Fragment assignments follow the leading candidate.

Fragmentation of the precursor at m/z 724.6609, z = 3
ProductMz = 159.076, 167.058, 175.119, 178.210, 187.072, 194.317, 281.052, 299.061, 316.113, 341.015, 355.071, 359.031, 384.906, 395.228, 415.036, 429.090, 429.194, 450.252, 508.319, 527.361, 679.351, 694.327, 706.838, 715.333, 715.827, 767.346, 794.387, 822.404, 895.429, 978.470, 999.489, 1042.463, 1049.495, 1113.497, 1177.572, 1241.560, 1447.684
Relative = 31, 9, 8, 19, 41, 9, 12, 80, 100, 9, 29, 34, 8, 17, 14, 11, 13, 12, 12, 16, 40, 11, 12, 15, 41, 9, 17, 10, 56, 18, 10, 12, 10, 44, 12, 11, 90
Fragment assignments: 159.076 -> a2+, 175.119 -> y1+, 187.072 -> b2+, 316.113 -> b3+, 429.194 -> b4+, 450.252 -> y4+, 679.351 -> y6+, 794.387 -> y7+, 895.429 -> y8+, 978.470 -> y9-CH4SO+, 1042.463 -> y9+, 1113.497 -> y10+, 1241.560 -> y11+
Interpretation: DAEIVGM[+15.9949]AQQAM[+15.9949]TDTQFGAR (prob. 0.99)
Monoisotopic mass: 2170.9623 Da; Explained intensity: 45%; Neutral mass: 2170.961 Da; Order not fixed by the main ion series: D1-A2, V5-Q9, T15-Q16, F17-A19

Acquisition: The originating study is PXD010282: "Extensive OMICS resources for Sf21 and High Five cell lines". Species in the dataset: Spodoptera frugiperda and Trichoplusia ni. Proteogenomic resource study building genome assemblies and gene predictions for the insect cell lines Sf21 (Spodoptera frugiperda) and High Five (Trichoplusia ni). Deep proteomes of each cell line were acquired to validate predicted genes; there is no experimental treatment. Recorded for this sample: strain: High Five; material: cells; extract: tryptic peptides, high pH reversed-phase prefractionated; method: MaxQuant Andromeda peak list, HCD FTMS. Digestion: trypsin. Processing: isotope clusters collapsed and converted to charge 1; other peaks left as measured.